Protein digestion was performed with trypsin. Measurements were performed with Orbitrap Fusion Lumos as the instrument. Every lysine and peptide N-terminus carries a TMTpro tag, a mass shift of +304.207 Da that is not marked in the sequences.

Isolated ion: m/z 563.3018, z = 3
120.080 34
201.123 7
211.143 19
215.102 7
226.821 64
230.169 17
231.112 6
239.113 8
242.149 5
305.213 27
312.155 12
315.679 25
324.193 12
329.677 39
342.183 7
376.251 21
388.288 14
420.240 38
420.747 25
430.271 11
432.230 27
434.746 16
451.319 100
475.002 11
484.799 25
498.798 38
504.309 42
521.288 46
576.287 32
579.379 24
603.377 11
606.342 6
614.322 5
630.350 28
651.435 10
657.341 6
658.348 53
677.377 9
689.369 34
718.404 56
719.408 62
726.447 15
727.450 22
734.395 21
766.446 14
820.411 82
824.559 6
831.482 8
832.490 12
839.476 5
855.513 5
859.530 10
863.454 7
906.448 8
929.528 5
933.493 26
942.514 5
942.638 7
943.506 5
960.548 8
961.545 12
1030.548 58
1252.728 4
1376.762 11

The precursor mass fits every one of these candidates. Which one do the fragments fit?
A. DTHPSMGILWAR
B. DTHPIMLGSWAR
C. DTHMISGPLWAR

Choice B (DTHPIMLGSWAR).

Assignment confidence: confident, 99%
Peak annotations:
305.213  whole tag
329.677  b3++
342.183  int PIM
420.240  b1
432.230  y3
434.746  b5++
521.288  b2
576.287  y5
630.350  a3
658.348  b3
689.369  y6
820.411  y7
933.493  y8
1030.548  y9
Probable second peptide in the scan: AQVDLQFQK/3 at m/z 562.33, with y1 451.319, b2 504.309, y2 579.379, b3 603.377, b4 718.404, y3 726.447, b5 831.482